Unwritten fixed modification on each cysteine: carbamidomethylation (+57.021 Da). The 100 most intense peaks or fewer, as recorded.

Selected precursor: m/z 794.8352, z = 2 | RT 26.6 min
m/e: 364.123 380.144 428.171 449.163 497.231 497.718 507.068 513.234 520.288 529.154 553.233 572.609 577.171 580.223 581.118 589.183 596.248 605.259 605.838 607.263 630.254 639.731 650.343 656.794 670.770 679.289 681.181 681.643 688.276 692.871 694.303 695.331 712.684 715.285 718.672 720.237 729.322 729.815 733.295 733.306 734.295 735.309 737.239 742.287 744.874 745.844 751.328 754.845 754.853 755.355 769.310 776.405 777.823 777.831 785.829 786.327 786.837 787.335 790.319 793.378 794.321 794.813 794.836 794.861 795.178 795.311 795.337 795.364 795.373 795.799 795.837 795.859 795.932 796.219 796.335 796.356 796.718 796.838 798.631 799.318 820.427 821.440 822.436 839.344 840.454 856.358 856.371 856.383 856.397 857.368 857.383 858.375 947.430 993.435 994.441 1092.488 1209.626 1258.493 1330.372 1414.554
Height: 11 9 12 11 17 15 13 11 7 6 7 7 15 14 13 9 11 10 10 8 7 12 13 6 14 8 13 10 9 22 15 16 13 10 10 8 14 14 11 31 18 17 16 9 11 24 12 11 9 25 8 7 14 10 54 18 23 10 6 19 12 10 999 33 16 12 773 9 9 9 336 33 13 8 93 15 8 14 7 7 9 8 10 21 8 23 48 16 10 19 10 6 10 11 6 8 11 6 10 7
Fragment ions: 856.371: y(6), 993.435: y(7), 605.259: y(9) 2+, 729.322: y(11) 2+, 596.248: b(5), 733.295: b(6), 1414.554: b(11), 742.287: y(5)-NH3, 839.344: y(6)-NH3, 553.233: y(8)-NH3 2+, 715.285: b(6)-H2O, 745.844: precursor-H3PO4 2+, 785.829: precursor-H2O 2+, 794.836: precursor 2+, 786.327: precursor-H2O 2+ isotope, 857.368: y(6) isotope, 858.375: y(6) 2nd isotope, 994.441: y(7) isotope
Potential peptides:
1. MTFSEHPY(ph)NNLR - very high, 99%
Chemical formula: C66H98N19O23PS | Theoretical neutral mass: 1587.6541 Da | Explained intensity: 37% | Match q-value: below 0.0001 | Measured neutral mass: 1587.656 Da

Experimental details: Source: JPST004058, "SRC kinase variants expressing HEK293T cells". Organism(s): Homo sapiens. Sample conditions: strain: HEK293T; material: cell lysate; extract: TiO2 phosphopeptide enrichment. The protein sample was treated with trypsin for digestion.